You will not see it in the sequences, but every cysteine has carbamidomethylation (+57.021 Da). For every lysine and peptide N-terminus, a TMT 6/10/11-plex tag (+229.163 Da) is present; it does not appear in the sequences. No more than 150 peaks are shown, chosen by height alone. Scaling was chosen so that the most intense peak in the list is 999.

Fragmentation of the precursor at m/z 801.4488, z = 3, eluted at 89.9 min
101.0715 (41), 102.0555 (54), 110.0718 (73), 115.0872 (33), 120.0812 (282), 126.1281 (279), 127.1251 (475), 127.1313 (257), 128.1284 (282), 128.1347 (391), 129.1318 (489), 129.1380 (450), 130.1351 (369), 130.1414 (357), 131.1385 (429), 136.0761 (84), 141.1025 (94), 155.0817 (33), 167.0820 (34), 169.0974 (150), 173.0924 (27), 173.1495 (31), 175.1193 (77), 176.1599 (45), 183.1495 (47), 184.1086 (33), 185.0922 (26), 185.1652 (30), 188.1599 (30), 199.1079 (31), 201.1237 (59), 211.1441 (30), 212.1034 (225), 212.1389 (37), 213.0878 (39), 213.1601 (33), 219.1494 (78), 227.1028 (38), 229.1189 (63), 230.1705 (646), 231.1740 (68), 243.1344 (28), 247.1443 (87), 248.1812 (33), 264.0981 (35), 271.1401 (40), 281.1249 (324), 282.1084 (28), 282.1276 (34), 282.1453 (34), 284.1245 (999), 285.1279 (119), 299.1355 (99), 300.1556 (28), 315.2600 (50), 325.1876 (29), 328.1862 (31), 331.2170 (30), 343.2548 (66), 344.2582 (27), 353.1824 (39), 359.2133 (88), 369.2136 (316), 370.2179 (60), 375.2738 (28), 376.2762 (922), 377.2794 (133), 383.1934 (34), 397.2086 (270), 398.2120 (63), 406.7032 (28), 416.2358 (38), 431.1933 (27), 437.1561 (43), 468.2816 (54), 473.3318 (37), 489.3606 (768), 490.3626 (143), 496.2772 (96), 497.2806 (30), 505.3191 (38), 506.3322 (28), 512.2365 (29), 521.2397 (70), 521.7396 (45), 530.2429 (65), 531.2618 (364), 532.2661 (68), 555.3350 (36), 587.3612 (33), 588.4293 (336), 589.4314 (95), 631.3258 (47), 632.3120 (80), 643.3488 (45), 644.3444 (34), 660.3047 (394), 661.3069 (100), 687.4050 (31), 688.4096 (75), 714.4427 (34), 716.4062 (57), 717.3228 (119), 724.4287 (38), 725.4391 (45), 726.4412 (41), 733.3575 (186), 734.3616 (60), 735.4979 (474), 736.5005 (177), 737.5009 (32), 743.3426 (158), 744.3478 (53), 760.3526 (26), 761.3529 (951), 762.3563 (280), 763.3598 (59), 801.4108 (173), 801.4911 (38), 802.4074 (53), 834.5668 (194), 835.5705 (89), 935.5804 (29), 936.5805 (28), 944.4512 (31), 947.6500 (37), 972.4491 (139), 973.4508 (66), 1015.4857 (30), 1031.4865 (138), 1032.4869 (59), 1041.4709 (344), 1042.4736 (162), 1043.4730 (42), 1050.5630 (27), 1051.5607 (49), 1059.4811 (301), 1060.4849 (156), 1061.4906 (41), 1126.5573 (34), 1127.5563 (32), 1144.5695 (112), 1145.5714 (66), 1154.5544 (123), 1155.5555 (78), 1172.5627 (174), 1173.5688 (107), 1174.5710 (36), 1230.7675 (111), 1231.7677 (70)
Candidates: {"EGDETPNSIPADIVFVIK": "99%"}
PTMs: only the fixed ones | Formula: C103[13C]8H178N22[15N]2O34 | Calculated monoisotopic mass: 2401.3146 Da | Share of listed intensity explained: 86% | Bond coverage: 14 of 17 | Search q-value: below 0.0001 | Protein match: DnaJ homolog subfamily B member 4 (Dnajb4, Q9D832) | Protein positions: 219-236 | Organism: Mus musculus | Stretches of unproven order: P6-N7, P10-D12
Assigned peaks: 284.12 is PAD internal, 761.35 is b5+, 376.28 is y1+, 489.36 is y2+, 230.17 is cleaved tag, 129.13 is tag reporter, 127.13 is tag reporter, 735.50 is y4+, 129.14 is tag reporter, 131.14 is tag reporter, 660.30 is b4+, 128.13 is tag reporter, 130.14 is tag reporter, 531.26 is b3+, 130.14 is tag reporter, 1041.47 is b8-H2O+, 588.43 is y3+, 281.12 is PNS-H2O internal, 369.21 is SIPA internal, 1059.48 is b8+, 120.08 is F immonium, 128.13 is tag reporter, 762.36 is b5+ iso1, 126.13 is tag reporter, 397.21 is IPAD internal, 127.13 is tag reporter, 212.10 is PN internal, 834.57 is y5+, 733.36 is a5+, 736.50 is y4+ iso1, 1172.56 is b9+, 1042.47 is b8-H2O+ iso1, 743.34 is b5-H2O+, 1060.48 is b8+ iso1, 169.10 is PA internal, 490.36 is y2+ iso1, 972.45 is b7+, 1031.49 is a8+, 377.28 is y1+ iso1, 1154.55 is b9-H2O+, 285.13 is PAD internal iso1, 1144.57 is a9+, 1230.77 is y9+, 1173.57 is b9+ iso1, 661.31 is b4+ iso1, 299.14 is PNS internal, 496.28 is PADIV internal, 589.43 is y3+ iso1, 141.10 is PA-CO internal, 835.57 is y5+ iso1, 359.21 is b1+, 247.14 is VF internal, 632.31 is a4+, 1155.56 is b9-H2O+ iso1, 219.15 is VF-CO internal, 1231.77 is y9+ iso1, 231.17 is cleaved tag iso1, 532.27 is b3+ iso1, 1145.57 is a9+ iso1, 973.45 is b7+ iso1, 229.12 is DI internal, 398.21 is IPAD internal iso1, 370.22 is SIPA internal iso1, 734.36 is a5+ iso1, 763.36 is b5+ iso2, 1032.49 is a8+ iso1, 201.12 is SI internal, 102.06 is E immonium, 744.35 is b5-H2O+ iso1, 183.15 is IP-CO internal, 643.35 is PADIVF internal, 1043.47 is b8-H2O+ iso2, 1061.49 is b8+ iso2, 416.24 is b2+, 947.65 is y6+, 1174.57 is b9+ iso2, 282.13 is PNS-H2O internal iso1, 184.11 is PN-CO internal, 213.16 is IV internal, 737.50 is y4+ iso2, 328.19 is DIV internal, 199.11 is TP internal, 944.45 is a7+, 211.14 is IP internal, 331.22 is a1+, 497.28 is PADIV internal iso1, 185.17 is IV-CO internal, 300.16 is ADI internal

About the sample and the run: Derived from Mus musculus. The sample: material: skeletal muscle. Proteolysis was carried out with trypsin. Instrument: Q Exactive HF.